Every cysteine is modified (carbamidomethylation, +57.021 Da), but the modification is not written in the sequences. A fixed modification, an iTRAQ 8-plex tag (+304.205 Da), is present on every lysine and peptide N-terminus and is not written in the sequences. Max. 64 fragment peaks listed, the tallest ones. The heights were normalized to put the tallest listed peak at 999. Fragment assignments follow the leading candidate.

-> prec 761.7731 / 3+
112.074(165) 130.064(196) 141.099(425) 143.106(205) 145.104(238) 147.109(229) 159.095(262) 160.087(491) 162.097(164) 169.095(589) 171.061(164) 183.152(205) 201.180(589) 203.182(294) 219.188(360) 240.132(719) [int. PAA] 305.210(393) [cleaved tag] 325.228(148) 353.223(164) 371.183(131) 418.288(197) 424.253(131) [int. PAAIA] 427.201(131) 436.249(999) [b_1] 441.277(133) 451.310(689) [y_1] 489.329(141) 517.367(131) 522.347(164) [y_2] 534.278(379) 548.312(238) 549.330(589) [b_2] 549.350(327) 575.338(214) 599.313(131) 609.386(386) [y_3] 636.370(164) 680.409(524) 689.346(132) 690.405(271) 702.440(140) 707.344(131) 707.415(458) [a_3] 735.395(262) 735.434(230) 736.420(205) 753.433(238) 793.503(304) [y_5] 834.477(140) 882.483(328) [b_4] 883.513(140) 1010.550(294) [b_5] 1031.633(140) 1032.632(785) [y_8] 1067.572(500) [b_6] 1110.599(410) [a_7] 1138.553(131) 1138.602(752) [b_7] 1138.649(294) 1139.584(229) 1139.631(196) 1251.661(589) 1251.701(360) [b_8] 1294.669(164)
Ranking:
- MLWFQGAIPAAIASAK (99%)
Theoretical neutral mass: 2282.3071 Da
Mass error: -4.2 ppm
Bonds covered: 11 of 15
Protein match: UBX domain-containing protein 4 (Ubxn4, Q8VCH8)
Residues whose order the peaks leave open: W3-F4, P9-A11, I12-A13

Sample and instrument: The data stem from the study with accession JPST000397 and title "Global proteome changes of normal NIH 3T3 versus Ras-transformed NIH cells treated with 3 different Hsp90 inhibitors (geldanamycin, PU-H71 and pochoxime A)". Organism: Mus musculus. Sample details: material: cultured fibroblast cells; time: 24 h treatment; medium: DMEM with 10% fetal bovine serum; mixed in run: normal NIH-3T3 and Ras-transformed NIH-3T3 cells treated with vehicle (DMSO), geldanamycin, PU-H71 or pochoxime A. Enzyme: trypsin. Acquired on TripleTOF 5600.